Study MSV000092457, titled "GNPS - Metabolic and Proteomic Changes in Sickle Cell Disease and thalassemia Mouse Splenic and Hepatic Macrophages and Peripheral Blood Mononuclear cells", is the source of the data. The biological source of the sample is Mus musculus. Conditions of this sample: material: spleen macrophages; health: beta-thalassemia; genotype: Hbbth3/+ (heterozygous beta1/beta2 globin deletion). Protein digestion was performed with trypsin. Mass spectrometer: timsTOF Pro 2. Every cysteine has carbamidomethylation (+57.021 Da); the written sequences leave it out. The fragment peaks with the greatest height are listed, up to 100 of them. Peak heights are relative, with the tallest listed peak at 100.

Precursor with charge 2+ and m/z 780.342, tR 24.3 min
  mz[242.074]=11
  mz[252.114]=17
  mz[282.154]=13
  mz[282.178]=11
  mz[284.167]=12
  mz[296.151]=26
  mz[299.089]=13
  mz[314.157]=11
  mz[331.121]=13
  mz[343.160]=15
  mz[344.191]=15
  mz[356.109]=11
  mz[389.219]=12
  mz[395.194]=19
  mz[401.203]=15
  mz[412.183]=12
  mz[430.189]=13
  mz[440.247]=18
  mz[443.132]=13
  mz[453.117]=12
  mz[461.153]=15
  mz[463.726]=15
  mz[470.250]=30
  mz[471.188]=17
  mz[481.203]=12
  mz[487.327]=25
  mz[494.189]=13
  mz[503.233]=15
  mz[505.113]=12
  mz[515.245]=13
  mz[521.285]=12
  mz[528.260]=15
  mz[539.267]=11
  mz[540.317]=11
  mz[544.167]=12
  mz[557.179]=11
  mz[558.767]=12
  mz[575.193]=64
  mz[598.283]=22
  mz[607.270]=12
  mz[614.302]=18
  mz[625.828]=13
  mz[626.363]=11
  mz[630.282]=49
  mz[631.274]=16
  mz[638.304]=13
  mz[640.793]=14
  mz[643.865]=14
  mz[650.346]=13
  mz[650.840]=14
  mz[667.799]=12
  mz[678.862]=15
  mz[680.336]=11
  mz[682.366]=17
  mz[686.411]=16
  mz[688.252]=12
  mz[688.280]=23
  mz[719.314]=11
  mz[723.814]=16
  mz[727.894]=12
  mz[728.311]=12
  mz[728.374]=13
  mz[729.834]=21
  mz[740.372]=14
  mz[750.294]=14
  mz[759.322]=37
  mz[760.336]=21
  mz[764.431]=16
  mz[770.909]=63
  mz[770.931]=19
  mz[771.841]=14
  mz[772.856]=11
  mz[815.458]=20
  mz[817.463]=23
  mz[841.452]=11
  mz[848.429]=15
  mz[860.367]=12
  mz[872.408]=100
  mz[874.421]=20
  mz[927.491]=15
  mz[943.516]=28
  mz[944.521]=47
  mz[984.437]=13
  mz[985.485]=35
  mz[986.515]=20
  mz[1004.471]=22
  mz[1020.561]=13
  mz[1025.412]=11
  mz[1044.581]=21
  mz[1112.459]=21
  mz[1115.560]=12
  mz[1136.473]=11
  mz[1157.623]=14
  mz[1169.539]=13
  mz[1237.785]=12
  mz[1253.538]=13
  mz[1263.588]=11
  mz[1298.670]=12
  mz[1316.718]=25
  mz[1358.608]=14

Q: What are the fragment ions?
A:
- 284.167: y2 +HK
- 470.250: y3 +W
- 630.282: y4 +C
- 759.322: y5 +E
- 872.408: y6 +L
- 985.485: y7 +I
- 1358.608: y10 +DEE
- 575.193: b5
- 688.280: b6 +I
- 557.179: b5-H2O
- 771.841: p-NH3 2+
- 461.153: internal-SDEE

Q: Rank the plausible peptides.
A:
#1 NSDEEILECWHK, 99%

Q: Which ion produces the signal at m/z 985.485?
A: m/z 985.485 represents y7, namely the last 7 residues (ILECWHK), charge 1+.